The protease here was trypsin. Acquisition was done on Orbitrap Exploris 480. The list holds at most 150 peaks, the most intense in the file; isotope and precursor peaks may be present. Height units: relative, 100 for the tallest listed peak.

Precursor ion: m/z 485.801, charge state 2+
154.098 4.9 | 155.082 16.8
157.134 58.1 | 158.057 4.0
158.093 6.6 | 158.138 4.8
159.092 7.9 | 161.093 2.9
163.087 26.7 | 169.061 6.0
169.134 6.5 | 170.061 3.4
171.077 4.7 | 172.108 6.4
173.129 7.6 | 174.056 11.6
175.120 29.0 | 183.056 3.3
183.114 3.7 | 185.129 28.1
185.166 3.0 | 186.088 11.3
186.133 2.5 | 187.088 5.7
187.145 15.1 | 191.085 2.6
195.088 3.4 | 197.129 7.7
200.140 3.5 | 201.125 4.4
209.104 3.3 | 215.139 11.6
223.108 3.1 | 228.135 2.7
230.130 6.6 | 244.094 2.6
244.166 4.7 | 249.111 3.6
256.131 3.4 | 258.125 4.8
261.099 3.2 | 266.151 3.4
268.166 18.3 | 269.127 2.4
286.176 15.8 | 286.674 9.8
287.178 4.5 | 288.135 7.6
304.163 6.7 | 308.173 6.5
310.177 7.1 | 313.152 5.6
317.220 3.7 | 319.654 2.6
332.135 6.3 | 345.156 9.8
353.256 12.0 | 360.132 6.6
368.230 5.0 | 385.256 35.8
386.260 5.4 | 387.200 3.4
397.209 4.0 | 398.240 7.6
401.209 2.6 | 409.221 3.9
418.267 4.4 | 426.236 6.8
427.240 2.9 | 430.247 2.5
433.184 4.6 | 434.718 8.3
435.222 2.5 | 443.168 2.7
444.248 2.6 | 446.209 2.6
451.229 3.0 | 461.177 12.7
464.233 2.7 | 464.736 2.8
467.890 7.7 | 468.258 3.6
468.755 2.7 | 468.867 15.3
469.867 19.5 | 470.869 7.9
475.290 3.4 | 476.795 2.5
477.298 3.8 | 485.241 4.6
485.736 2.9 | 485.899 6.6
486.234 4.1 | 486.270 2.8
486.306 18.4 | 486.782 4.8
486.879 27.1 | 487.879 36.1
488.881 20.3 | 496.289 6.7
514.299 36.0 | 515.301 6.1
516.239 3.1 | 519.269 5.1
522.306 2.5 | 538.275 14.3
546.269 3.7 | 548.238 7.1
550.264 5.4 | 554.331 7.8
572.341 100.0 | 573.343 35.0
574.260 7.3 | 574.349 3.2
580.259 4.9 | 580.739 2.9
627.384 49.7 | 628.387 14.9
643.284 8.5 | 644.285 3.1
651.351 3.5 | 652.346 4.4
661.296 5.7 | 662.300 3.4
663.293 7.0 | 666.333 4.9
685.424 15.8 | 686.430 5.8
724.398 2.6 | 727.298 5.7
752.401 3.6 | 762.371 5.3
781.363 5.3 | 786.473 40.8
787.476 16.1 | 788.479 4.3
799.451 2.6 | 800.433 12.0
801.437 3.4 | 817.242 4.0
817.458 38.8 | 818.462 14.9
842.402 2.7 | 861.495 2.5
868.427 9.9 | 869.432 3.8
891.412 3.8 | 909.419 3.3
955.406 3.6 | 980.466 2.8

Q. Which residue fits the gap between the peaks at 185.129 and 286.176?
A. A residue mass of 101.048, that of threonine (T), matches the observed gap of 101.047.

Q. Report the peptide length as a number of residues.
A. 10 residues.

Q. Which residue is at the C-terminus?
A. Lysine, i.e. K.

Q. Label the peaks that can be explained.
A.
157.134 a2
158.138 a2 iso1
185.129 b2
186.133 b2 iso1
256.131 int(PGT)
268.166 b3-H2O
286.176 b3
286.674 y6^2
287.178 y6^2 iso1
313.152 int(PGTG)
317.220 y3
418.267 y4
426.236 int(PGTGL)
427.240 int(PGTGL) iso1
475.290 y5
476.795 prec-H2O^2
554.331 y6-H2O
572.341 y6
573.343 y6 iso1
574.349 y6 iso2
685.424 y7
686.430 y7 iso1
786.473 y8
787.476 y8 iso1
788.479 y8 iso2

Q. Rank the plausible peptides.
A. ALTLPGTGLK
Chance of being right: 99%